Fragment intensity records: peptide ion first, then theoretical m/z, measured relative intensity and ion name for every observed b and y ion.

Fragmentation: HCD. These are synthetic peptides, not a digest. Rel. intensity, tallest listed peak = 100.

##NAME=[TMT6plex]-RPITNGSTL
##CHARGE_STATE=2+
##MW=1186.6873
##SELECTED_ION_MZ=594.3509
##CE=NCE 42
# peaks
132.102|64.0% = y1
233.150|100.0% = y2
349.232|18.0% = b4++
377.203|6.0% = y4
386.271|71.0% = b1
406.253|55.0% = b5++
434.764|86.0% = b6++
478.280|76.0% = b7++
528.804|32.0% = b8++
596.408|11.0% = b3
697.456|18.0% = b4
811.499|27.0% = b5
868.520|34.0% = b6
955.552|24.0% = b7
END

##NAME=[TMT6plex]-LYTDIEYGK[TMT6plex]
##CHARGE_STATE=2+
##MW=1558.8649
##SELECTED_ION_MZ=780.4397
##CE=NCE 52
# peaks
343.254|100.0% = b1
376.276|15.0% = y1
433.297|17.0% = y2
506.318|25.0% = b2
596.361|8.0% = y3
607.365|7.0% = b3
722.392|43.0% = b4
725.403|2.0% = y4
835.476|1.0% = b5
END

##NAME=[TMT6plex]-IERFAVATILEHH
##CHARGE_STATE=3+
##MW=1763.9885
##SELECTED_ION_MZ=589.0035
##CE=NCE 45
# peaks
156.077|100.0% = y1
293.136|2.0% = y2
314.703|4.0% = b3++
343.254|7.0% = b1
388.237|1.0% = b4++
423.755|3.0% = b5++
472.297|4.0% = b2
473.290|4.0% = b6++
508.808|8.0% = b7++
559.332|24.0% = b8++
615.874|9.0% = b9++
628.398|1.0% = b3
672.416|3.0% = b10++
736.937|1.0% = b11++
846.503|1.0% = b5
945.572|1.0% = b6
1016.609|3.0% = b7
1117.657|6.0% = b8
1230.741|2.0% = b9
1343.825|1.0% = b10
END

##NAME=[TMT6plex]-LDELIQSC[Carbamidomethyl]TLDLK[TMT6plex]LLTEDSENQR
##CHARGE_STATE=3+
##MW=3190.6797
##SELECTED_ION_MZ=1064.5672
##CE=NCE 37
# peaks
175.119|25.0% = y1
303.178|8.0% = y2
343.254|24.0% = b1
417.220|25.0% = y3
458.281|59.0% = b2
546.263|4.0% = y4
587.324|52.0% = b3
633.295|100.0% = y5
700.408|57.0% = b4
748.322|17.0% = y6
781.423|11.0% = y11++
813.492|51.0% = b5
837.965|76.0% = y12++
877.365|7.0% = y7
895.478|7.0% = y13++
941.551|23.0% = b6
952.020|4.0% = y14++
978.412|21.0% = y8
994.561|30.0% = b13++
1002.544|4.0% = y15++
1028.583|9.0% = b7
1051.103|12.0% = b14++
1082.559|2.0% = y16++
1091.496|19.0% = y9
1107.645|9.0% = b15++
1126.076|7.0% = y17++
1188.613|3.0% = b8
1190.105|7.0% = y18++
1204.580|16.0% = y10
1222.690|2.0% = b17++
1246.647|4.0% = y19++
1280.203|11.0% = b18++
1289.661|3.0% = b9
1303.189|2.0% = y20++
1367.710|3.0% = y21++
1388.240|3.0% = b20++
1402.745|2.0% = b10
1509.291|4.0% = b22++
1517.772|20.0% = b11
1561.838|4.0% = y11
1630.856|2.0% = b12
1674.922|2.0% = y12
END

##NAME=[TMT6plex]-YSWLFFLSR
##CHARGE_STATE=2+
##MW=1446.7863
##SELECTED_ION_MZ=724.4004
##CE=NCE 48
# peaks
175.119|97.0% = y1
262.151|19.0% = y2
375.235|10.0% = y3
393.234|63.0% = b1
480.266|91.0% = b2
522.303|7.0% = y4
666.345|100.0% = b3
669.372|10.0% = y5
779.429|84.0% = b4
782.456|5.0% = y6
926.497|21.0% = b5
END

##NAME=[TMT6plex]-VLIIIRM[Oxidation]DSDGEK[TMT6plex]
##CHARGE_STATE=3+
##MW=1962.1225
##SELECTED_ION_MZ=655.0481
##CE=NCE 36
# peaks
253.163|7.4% = y2++
329.239|37.0% = b1
376.276|44.4% = y1
442.323|29.6% = b2
469.342|18.5% = b6++
505.318|7.4% = y2
555.407|48.1% = b3
562.340|100.0% = y3
600.373|18.5% = b8++
668.491|51.9% = b4
677.367|18.5% = y4
701.402|18.5% = b10++
729.913|11.1% = b11++
761.411|3.7% = y11++
764.399|55.6% = y5
781.575|22.2% = b5
817.953|11.1% = y12++
879.426|18.5% = y6
END